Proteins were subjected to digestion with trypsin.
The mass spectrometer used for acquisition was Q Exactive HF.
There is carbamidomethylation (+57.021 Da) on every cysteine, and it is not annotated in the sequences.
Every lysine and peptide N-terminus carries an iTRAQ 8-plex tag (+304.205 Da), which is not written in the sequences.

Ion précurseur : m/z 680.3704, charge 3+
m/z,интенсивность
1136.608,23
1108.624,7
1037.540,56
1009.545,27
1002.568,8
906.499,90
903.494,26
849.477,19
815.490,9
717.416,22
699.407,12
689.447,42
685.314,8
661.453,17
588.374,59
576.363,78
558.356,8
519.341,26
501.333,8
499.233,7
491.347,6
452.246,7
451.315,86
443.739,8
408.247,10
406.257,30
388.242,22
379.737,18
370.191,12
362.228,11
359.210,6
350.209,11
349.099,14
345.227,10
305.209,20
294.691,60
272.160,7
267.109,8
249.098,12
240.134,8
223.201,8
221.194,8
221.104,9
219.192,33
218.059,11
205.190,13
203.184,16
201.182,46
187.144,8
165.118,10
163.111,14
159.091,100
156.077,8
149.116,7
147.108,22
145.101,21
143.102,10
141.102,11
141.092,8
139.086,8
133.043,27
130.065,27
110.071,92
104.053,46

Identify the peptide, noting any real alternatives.
TLGLCGMVWEHK - 99%

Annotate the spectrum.
W immonium (159.091), H immonium (110.071), b6 (906.499), y1 (451.315), b3 (576.363), y2^2+ (294.691), y2 (588.374), b7 (1037.540), M immonium (104.053), b4 (689.447), b1 (406.257), a7 (1009.545), C(cam) immonium (133.043), b2 (519.341), y4 (903.494), b8 (1136.608), y3 (717.416), whole tag (305.209), b5 (849.477), a4 (661.453), int. CGM (349.099), int. EH-H2O (249.098), y3-H2O (699.407), y3-H2O^2+ (350.209), int. CG (218.059), y4-NH3^2+ (443.739), int. EH (267.109), b3-H2O (558.356), b2-H2O (501.333), y5 (1002.568), y3^2+ (359.210), a2 (491.347)

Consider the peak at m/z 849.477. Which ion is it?
The ion at m/z 849.477 is b5, corresponding to the first 5 residues (TLGLC), charge 1+.

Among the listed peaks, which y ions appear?
y1, y2, y3, y4 and y5.

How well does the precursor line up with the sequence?
Compared with the calculated m/z (680.3724), the error amounts to -2.9 ppm.

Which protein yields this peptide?
Complement factor B (A0A8C2S4V6), residues 502 to 513 (other genes whose proteins hold it: 2).